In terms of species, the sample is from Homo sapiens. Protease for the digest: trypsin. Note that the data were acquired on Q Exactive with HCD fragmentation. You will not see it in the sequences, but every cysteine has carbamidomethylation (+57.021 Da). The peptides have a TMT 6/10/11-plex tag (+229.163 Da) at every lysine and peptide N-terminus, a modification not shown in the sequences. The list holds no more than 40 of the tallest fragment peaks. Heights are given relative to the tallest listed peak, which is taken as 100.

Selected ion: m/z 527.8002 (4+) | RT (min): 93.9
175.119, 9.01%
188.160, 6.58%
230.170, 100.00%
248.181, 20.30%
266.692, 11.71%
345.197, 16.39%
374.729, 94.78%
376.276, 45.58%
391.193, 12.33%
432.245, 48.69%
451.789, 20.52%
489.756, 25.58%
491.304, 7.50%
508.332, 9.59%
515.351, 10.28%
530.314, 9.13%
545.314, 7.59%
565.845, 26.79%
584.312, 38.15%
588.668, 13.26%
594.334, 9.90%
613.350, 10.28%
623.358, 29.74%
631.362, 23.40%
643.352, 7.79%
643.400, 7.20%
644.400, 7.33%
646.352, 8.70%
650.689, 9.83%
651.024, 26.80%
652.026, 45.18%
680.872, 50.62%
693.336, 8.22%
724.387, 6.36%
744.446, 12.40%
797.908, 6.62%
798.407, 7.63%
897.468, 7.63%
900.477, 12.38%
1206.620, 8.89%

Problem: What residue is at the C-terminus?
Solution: Lysine, K.

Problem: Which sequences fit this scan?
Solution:
#1 DSIKLDDDSERK (99%)

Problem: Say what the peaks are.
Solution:
376.276	y1
266.692	y2^2+
374.729	y4^2+
432.245	y5^2+
489.756	y6^2+
1206.620	y8
588.668	y11^3+
345.197	b1
545.314	b3
451.789	b4^2+
508.332	b5^2+
565.845	b6^2+
623.358	b7^2+
680.872	b8^2+
724.387	b9^2+
515.351	y2-17
644.400	y3-17
230.170	tag ion

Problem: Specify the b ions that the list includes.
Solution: b1, b3, b4, b5, b6, b7, b8 and b9.

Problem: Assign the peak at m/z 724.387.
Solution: That's b9^2+ at m/z 724.387, in other words the first 9 residues (DSIKLDDDS), charge 2+.

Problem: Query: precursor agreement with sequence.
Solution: Using the theoretical m/z of 527.8005, one obtains an error of -0.6 ppm.

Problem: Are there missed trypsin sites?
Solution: 2 left uncut: after K4 and R11.